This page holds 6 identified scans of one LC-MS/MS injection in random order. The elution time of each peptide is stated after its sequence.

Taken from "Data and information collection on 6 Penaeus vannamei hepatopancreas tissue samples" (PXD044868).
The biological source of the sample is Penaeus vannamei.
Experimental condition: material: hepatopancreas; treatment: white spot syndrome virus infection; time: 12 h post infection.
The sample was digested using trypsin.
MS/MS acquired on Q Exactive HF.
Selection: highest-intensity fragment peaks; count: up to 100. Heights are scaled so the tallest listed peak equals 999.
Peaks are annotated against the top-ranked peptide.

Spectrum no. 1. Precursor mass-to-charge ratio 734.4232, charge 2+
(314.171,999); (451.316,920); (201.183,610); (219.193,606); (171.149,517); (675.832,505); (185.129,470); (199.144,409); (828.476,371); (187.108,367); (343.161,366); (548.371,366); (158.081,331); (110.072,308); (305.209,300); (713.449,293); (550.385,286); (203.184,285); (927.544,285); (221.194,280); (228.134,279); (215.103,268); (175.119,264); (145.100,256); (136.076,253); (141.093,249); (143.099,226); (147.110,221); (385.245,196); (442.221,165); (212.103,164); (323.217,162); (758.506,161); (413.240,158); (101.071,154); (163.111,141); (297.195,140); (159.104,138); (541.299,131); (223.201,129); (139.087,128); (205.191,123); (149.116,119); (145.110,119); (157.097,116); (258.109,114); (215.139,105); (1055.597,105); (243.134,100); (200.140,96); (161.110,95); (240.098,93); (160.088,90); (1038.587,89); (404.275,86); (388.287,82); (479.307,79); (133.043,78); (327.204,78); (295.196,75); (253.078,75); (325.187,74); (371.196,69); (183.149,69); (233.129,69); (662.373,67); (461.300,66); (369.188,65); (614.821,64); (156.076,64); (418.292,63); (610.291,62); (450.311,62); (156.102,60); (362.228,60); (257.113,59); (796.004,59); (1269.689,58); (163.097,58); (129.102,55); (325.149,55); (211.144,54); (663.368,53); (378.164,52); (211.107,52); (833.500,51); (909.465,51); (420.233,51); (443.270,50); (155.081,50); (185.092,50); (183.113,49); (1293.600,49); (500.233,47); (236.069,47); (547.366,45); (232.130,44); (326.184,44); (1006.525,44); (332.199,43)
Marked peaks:
y1 +K[iTRAQ8plex] 451.316
y2 +V 550.385
y3 +Y 713.449
y4 +D 828.476
y5 +V 927.544
y6 +Q 1055.597
y8 +DV 1269.689
b2 +VV 199.144
b3 +D 314.171
b4 +V 413.240
b5 +Q 541.299
y6-NH3 1038.587
a2 171.149
a4 385.245
int(VQV) 327.204
int(DVQ) 343.161
int(VDY) 378.164
imm(Q) 101.071
imm(Y) 136.076
Plausible peptides: {"VVDVQVDYVK[iTRAQ8plex]": "firm, 99%"}
Recorded at 34.9 min

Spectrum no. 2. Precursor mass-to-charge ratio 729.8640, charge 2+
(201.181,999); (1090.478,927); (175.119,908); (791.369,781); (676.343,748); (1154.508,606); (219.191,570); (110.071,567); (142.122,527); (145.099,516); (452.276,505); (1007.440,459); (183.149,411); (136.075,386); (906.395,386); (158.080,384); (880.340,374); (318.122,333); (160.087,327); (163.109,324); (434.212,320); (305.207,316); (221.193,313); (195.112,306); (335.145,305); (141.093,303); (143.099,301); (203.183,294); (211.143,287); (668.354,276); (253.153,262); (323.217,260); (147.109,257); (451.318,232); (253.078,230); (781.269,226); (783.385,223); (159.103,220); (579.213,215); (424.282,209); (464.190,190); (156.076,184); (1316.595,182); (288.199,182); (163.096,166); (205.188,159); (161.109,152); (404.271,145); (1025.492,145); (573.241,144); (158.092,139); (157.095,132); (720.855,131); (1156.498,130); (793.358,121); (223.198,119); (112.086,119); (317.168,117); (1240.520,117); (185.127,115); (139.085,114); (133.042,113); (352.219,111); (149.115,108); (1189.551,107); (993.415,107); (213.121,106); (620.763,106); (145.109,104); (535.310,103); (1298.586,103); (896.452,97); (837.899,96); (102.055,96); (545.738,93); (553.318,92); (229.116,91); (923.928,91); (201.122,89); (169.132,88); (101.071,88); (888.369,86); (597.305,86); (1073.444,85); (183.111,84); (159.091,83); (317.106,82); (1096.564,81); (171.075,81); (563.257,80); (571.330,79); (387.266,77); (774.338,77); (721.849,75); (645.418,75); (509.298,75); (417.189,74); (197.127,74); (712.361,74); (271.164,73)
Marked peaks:
y1 +R 175.119
y2 +C[Carbamidomethyl] 335.145
y3 +V 434.212
y4 +E 563.257
y5 +L 676.343
y6 +D 791.369
y7 +N[Deamidated] 906.395
y8 +T 1007.440
b1 +[iTRAQ8plex]-F 452.276
b2 +T 553.318
b3 +N[Deamidated] 668.354
b4 +D 783.385
b5 +L 896.452
b6 +E 1025.492
y1-NH3 158.092
y2-NH3 318.122
y3-NH3 417.189
y6-NH3 774.338
y7-H2O 888.369
b2-H2O 535.310
a1 424.282
precursor-H2O²⁺ 720.855
imm(E) 102.055
imm(R-NH3) 112.086
imm(C(cam)) 133.042
Plausible peptides: {"[iTRAQ8plex]-FTN[Deamidated]DLEVC[Carbamidomethyl]R": "firm, 99%"}
Recorded at 36.1 min

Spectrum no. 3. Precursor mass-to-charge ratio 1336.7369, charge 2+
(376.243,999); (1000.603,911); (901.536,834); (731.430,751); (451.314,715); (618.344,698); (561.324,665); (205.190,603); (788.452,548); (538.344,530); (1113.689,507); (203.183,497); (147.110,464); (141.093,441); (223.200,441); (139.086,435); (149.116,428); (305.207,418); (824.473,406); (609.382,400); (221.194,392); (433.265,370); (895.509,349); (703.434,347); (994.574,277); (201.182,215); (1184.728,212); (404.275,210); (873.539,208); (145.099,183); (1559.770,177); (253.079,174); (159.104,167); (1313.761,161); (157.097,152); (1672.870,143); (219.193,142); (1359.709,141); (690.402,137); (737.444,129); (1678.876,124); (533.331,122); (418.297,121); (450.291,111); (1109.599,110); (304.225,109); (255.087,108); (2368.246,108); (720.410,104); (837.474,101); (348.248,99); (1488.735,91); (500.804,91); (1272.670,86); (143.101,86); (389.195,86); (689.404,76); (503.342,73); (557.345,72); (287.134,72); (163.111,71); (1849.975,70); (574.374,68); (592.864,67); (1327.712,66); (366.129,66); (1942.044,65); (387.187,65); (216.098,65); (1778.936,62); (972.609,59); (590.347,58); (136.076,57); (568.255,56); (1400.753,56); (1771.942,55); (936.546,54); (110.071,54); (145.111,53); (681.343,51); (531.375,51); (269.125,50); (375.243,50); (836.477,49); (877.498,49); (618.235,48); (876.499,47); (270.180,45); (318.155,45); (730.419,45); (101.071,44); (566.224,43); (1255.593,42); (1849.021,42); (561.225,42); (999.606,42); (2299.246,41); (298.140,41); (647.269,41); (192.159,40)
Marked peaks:
y1 +K[iTRAQ8plex] 451.314
y2 +S 538.344
y3 +A 609.382
y4 +Q 737.444
y5 +S 824.473
y6 +A 895.509
y7 +V 994.574
y8 +D 1109.599
y9 +Y 1272.670
y10 +S 1359.709
y11 +E 1488.735
y12 +A 1559.770
y13 +I 1672.870
y14 +V 1771.942
y16 +GL 1942.044
b1 +[iTRAQ8plex]-A 376.243
b2 +G 433.265
b3 +Q 561.324
b4 +G 618.344
b5 +I 731.430
b6 +G 788.452
b7 +L 901.536
b8 +V 1000.603
b9 +I 1113.689
b10 +A 1184.728
b11 +E 1313.761
b14 +SYD 1678.876
b16 +VA 1849.021
y4-NH3 720.410
y6-H2O 877.498
a1 348.248
a3 533.331
a5 703.434
a7 873.539
a8 972.609
precursor-H2O²⁺ 1327.712
int(SQ) 216.098
int(ASQ-H2O) 269.125
int(GLV) 270.180
int(ASQ) 287.134
int(SYD) 366.129
imm(Q) 101.071
imm(Y) 136.076
Plausible peptides: {"[iTRAQ8plex]-AGQGIGLVIAESYDVASQASK[iTRAQ8plex]": "firm, 99%"}
Recorded at 54.8 min

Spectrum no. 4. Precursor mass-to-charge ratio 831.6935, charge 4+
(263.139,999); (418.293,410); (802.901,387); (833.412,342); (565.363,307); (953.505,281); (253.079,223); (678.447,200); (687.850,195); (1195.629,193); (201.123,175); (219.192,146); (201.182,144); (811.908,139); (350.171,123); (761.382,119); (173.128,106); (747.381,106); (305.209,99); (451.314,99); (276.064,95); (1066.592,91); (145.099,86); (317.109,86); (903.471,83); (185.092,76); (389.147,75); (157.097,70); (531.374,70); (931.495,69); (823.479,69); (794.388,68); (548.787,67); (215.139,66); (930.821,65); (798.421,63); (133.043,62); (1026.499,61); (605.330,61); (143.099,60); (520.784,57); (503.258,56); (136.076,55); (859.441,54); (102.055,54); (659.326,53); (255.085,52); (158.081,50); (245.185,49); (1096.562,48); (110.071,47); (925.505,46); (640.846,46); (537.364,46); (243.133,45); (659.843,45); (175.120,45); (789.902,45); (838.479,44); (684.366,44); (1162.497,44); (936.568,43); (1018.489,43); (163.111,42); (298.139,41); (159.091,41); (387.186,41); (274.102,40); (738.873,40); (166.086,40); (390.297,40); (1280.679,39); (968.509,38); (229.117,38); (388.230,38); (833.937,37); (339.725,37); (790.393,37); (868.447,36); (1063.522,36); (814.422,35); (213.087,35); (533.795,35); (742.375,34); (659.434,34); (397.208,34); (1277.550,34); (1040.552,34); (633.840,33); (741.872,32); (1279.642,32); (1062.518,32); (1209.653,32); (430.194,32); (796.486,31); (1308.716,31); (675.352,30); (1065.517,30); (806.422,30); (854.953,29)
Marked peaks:
y1 +F 166.086
y2 +P 263.139
y3 +S 350.171
b1 +[iTRAQ8plex]-L 418.293
b2 +F 565.363
b3 +I 678.447
b4 +C[Carbamidomethyl] 838.479
b5 +D 953.505
b6 +L 1066.592
b7 +E 1195.629
b8 +I 1308.716
b19³⁺ 930.821
b20³⁺ +L 968.509
y12-H2O²⁺ 806.422
a1 390.297
a2 537.364
a5 925.505
int(TDG) 274.102
int(ITDG) 387.186
int(IC[Carbamidomethyl]D) 389.147
imm(E) 102.055
imm(H) 110.071
imm(C(cam)) 133.043
intact tag 305.209
Plausible peptides: {"[iTRAQ8plex]-LFIC[Carbamidomethyl]DLEITDGLPHK[iTRAQ8plex]DNAELASPF": "firm, 99%"}
Recorded at 55.0 min

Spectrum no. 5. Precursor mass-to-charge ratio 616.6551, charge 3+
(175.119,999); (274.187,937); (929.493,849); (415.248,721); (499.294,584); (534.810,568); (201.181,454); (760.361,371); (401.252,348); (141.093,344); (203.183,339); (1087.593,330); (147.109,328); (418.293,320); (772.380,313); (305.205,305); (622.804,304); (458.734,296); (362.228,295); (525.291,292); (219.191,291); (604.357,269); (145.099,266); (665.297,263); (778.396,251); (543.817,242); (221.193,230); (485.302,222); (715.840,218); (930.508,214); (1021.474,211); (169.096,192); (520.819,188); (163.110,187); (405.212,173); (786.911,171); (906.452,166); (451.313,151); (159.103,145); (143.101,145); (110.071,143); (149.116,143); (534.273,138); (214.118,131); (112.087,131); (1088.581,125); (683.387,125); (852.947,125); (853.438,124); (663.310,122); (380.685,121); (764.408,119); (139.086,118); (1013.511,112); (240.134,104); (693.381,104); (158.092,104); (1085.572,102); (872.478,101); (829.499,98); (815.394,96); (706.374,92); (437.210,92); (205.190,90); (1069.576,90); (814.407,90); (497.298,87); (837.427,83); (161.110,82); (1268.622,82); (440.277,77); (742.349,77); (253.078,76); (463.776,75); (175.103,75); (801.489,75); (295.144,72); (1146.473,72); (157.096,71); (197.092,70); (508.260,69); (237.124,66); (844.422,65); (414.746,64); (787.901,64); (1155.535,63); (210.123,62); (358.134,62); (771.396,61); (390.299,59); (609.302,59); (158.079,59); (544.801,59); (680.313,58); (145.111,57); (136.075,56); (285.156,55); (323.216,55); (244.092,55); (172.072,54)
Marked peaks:
y1 +R 175.119
y3 +FD 437.210
y5 +PE 663.310
y6 +P 760.361
y6²⁺ 380.685
y7²⁺ +R 458.734
y10²⁺ +VND 622.804
y11²⁺ +D 680.313
y12²⁺ +A 715.840
b1 +[iTRAQ8plex]-I 418.293
b3 +AD 604.357
b7 1088.581
b7²⁺ 544.801
b10²⁺ +PPE 706.374
b12²⁺ +FD 837.427
y1-NH3 158.092
y6-H2O 742.349
b11-NH3²⁺ 771.396
a1 390.299
imm(R-NH3) 112.087
Plausible peptides: {"[iTRAQ8plex]-IADVNDRPPEFDR": "firm, 99%"}
Recorded at 35.0 min

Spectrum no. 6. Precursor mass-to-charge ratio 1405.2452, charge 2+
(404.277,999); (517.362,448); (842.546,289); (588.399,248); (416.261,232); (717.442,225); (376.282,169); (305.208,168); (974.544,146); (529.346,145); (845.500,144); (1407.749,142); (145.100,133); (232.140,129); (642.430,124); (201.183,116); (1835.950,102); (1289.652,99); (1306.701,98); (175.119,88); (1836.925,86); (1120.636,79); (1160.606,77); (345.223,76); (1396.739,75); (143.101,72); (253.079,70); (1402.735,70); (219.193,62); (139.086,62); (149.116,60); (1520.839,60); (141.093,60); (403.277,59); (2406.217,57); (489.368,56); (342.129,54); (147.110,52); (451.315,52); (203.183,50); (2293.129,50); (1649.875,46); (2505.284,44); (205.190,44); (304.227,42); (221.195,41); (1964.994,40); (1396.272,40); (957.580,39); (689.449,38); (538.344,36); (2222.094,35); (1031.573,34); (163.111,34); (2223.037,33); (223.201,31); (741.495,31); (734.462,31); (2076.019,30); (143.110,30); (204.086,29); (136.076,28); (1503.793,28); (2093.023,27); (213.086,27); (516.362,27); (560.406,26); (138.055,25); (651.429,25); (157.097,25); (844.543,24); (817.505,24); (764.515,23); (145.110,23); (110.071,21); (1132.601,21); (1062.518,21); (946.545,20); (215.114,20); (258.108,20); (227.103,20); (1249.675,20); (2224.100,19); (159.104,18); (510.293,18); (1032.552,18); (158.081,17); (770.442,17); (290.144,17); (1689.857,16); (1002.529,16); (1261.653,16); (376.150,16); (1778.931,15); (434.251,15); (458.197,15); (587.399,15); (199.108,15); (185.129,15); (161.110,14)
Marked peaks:
y1 +R 175.119
y2 +G 232.140
y3 +I 345.223
y4 +A 416.261
y5 +I 529.346
y6 +I 642.430
y7 +V 741.495
y8 +T 842.546
y9 +N[Deamidated] 957.580
y10 +Y 1120.636
y11 +E 1249.675
y12 +G 1306.701
y13 +T 1407.749
y14 +I 1520.839
y15 +E 1649.875
y16 +E 1778.931
y17 +G 1835.950
y18 +E 1964.994
y19 +Q 2093.023
y20 +E 2222.094
y21 +A 2293.129
y22 +I 2406.217
b1 +[iTRAQ8plex]-V 404.277
b2 +I 517.362
b3 +A 588.399
b4 +E 717.442
b5 +Q 845.500
b6 +E 974.544
b7 +G 1031.573
b8 +E 1160.606
b9 +E 1289.652
b10 +I 1402.735
b11 +T 1503.793
b13 +GE 1689.857
y2-NH3 215.114
y19-NH3 2076.019
a1 376.282
a2 489.368
a3 560.406
a4 689.449
a5 817.505
a6 946.545
a9 1261.653
precursor-NH3²⁺ 1396.739
int(IA) 185.129
int(EQ) 258.108
imm(Y) 136.076
Plausible peptides: {"[iTRAQ8plex]-VIAEQEGEEITGEYN[Deamidated]TVIIAIGR": "firm, 99%"}
Recorded at 55.5 min